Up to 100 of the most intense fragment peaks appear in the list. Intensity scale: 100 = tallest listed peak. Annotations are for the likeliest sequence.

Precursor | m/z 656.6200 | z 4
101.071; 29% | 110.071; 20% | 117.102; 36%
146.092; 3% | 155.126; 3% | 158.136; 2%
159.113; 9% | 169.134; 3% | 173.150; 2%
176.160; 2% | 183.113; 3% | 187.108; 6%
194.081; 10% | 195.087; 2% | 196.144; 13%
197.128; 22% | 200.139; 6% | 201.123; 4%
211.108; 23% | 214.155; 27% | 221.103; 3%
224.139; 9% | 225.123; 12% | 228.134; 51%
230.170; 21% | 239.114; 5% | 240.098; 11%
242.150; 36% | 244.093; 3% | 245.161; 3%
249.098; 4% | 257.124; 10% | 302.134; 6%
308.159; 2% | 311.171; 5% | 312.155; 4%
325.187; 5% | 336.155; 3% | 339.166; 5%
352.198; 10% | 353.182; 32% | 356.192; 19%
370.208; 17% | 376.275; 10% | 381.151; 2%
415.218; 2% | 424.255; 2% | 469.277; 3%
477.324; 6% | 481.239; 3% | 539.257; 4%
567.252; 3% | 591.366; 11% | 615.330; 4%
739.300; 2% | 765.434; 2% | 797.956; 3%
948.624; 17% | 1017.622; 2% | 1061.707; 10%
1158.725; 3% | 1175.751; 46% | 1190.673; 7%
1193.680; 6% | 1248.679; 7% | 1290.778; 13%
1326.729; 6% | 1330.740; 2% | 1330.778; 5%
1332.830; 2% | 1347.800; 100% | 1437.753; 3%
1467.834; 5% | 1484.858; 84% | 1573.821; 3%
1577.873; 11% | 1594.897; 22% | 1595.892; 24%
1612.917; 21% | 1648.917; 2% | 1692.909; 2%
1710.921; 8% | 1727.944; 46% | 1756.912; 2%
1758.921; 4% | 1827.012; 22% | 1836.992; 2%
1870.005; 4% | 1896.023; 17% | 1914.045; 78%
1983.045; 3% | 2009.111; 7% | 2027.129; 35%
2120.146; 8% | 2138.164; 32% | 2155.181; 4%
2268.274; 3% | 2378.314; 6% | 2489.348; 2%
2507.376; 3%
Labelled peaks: 101.071 immonium Q; 110.071 immonium H; 159.113 int SV-CO; 183.113 int IS-H2O; 187.108 int SV; 195.087 int HG; 200.139 a2+; 201.123 int IS; 211.108 b2-NH3+; 214.155 int QL-CO; 228.134 b2+; 230.170 cleaved tag; 242.150 int QL; 244.093 int DQ; 257.124 int QQ; 302.134 int SVD; 339.166 b3-NH3+; 356.192 b3+; 370.208 int QQL; 376.275 y1+; 381.151 int DQH; 415.218 int ISVD; 469.277 b4+; 477.324 y2+; 591.366 y3+; 797.956 y10-H2O++; 948.624 y4+; 1061.707 y5+; 1158.725 y6-NH3+; 1175.751 y6+; 1290.778 y7+; 1330.778 y8-NH3+; 1347.800 y8+; 1467.834 y9-NH3+; 1484.858 y9+; 1594.897 y10-H2O+; 1595.892 y10-NH3+; 1612.917 y10+; 1710.921 y11-NH3+; 1727.944 y11+; 1827.012 y12+; 1896.023 y13-H2O+; 1914.045 y13+; 2009.111 y14-H2O+; 2027.129 y14+; 2138.164 y15-NH3+; 2155.181 y15+; 2268.274 y16+; 2378.314 y17-H2O+; 2507.376 y18-NH3+
Plausible peptides:
1) VQQLQISVDQHGDNLK(tmt)NTK(tmt) | 99%
PTMs: a TMT 6/10/11-plex tag on K16 and a TMT 6/10/11-plex tag on K19
Chemical formula: C107[13C]8H193N31[15N]2O36
Theoretical neutral mass: 2622.4495 Da
Precursor mass error: +0.5 ppm
Matched intensity: 76%

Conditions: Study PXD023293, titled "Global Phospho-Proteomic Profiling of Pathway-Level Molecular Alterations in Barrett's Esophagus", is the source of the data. The sample derives from Homo sapiens. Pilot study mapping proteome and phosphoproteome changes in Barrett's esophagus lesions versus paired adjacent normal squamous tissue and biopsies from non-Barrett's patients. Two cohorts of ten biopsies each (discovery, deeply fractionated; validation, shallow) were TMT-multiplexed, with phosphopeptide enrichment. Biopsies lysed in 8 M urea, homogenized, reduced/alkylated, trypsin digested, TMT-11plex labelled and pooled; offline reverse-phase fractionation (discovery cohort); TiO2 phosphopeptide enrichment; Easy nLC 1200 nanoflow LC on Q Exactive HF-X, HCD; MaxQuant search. The protein sample was treated with trypsin for digestion. The instrument in this experiment was Q Exactive HF-X. Note that fragments of known charge are reported as if singly charged.